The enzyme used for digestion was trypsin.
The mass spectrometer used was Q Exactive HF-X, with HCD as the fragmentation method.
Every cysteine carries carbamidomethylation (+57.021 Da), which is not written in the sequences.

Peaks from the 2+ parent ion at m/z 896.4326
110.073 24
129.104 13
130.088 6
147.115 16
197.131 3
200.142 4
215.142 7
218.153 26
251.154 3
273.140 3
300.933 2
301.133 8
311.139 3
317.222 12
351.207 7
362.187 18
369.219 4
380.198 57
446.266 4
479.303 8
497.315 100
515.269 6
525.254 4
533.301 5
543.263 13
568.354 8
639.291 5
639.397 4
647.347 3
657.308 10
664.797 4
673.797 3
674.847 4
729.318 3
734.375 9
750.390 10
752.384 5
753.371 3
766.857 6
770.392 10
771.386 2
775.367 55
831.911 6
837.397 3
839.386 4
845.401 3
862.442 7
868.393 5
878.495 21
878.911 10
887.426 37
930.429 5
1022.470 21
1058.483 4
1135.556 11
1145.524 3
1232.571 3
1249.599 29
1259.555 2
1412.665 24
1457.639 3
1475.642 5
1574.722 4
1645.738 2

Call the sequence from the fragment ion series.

For the precursor at m/z 896.4326 in charge state 2+, the neutral mass is 1790.851 Da.

y series read C-terminus first; origin at water plus a proton (19.018):
y1 147.115: +128.097 = K
y2 218.153: +71.038 = A
y3 317.222: +99.069 = V
y4 446.266: +129.044 = E
y5 533.301: +87.035 = S
y6 647.347: +114.046 = N
y7 734.375: +87.028 = S
y8 862.442: +128.067 = Q
y9 1022.470: +160.028 = C(+57.02)
y10 1135.556: +113.086 = L/I
y11 1249.599: +114.043 = N
y12 1412.665: +163.066 = Y
Beyond the last y ion, up to the whole peptide (MH+): 379.19 = an open gap

The b-ion series, read from the N-terminus, with a start of 1.007 (one proton):
b(n) 380.198: +379.191 = an open gap
b(n) 543.263: +163.065 = Y
b(n) 657.308: +114.045 = N
b(n) 770.392: +113.084 = L/I
b(n) 930.429: +160.037 = C(+57.02)
b(n) 1058.483: +128.054 = Q
b(n) 1145.524: +87.041 = S
b(n) 1259.555: +114.031 = N
b(n) 1475.642: +216.087 = a gap that could be D + T, or E + S
b(n) 1574.722: +99.080 = V
Whole peptide (MH+, less water) minus the last b ion: 199.13 = a gap that could be A + K

What the steps support is <379.191>YNLCQSNSEVAK; they leave the rest open. Each L may be isoleucine.

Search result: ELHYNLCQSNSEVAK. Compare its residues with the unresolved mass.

The gap of 379.191 is ELH, calculated 379.186.
Whole peptide: calculated 1790.826 Da, measured 1790.851.

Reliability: 0.99
Fragment annotation:
  380.198 b(3)
  775.367 y(13)^2+
  887.426 precursor-18^2+
  1249.599 y(11)
  218.153 y(2)
  110.073 H immonium
  1412.665 y(12)
  1022.470 y(9)
  362.187 b(3)-18
  147.115 y(1)
  129.104 y(1)-18
  543.263 b(4)
  317.222 y(3)
  1135.556 y(10)
  657.308 b(5)
  770.392 b(6)
  734.375 y(7)
  301.133 int HY
  215.142 a(2)
  862.442 y(8)
  831.911 y(14)^2+
  515.269 a(4)
  766.857 y(13)-17^2+
  130.088 y(1)-17
  533.301 y(5)
  1475.642 b(12)
  639.291 b(5)-18
  930.429 b(7)
  752.384 b(6)-18
  664.797 b(11)-18^2+
  200.142 y(2)-18
  1574.722 b(13)
  525.254 b(4)-18
  1058.483 b(8)
  446.266 y(4)
  273.140 int HY-28
  647.347 y(6)
  753.371 b(6)-17
  1457.639 b(12)-18
  1145.524 b(9)
  729.318 b(12)-18^2+
  1232.571 y(11)-17
  251.154 int LH
  673.797 b(11)^2+
  1259.555 b(10)
  1645.738 b(14)